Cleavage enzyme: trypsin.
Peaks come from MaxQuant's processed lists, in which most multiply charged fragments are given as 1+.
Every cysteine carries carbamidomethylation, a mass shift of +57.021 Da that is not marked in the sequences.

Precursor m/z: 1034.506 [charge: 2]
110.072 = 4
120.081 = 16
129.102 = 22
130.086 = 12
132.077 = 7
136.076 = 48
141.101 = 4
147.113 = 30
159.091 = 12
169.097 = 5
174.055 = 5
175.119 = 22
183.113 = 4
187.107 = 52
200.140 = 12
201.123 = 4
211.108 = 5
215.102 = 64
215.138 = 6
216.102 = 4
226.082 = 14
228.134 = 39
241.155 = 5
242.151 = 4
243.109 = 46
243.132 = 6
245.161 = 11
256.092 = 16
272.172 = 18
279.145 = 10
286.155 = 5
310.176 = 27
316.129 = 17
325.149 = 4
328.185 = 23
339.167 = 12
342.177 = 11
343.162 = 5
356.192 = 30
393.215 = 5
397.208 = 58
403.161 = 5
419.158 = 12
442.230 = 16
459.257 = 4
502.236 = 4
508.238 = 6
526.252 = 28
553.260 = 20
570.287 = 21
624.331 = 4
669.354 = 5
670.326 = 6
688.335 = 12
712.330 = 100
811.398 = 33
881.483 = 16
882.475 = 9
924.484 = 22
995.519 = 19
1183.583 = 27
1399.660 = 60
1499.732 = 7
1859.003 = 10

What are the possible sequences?
DVLNQVSEGMALVWESYK
P(correct): 99%
Competing matches: nothing close

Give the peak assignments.
y1-H2O = 129.102, y1-NH3 = 130.086, imm. Y = 136.076, y1 = 147.113, imm. W = 159.091, a2 = 187.107, LN-CO internal = 200.140, b2 = 215.102, LN internal = 228.134, NQ internal = 243.109, VW internal = 286.155, y2 = 310.176, WE internal = 316.129, b3 = 328.185, NQV internal = 342.177, LNQ internal = 356.192, y3 = 397.208, WES internal = 403.161, b4 = 442.230, y4-H2O = 508.238, y4 = 526.252, b5-NH3 = 553.260, b5 = 570.287, b6 = 669.354, y5 = 712.330, y6 = 811.398, y7 = 924.484, y8 = 995.519, y10 = 1183.583, y12 = 1399.660

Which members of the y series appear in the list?
y1, y2, y3, y4, y5, y6, y7, y8, y10 and y12.

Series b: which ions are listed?
b2, b3, b4, b5 and b6.

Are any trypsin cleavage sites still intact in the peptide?
None were missed.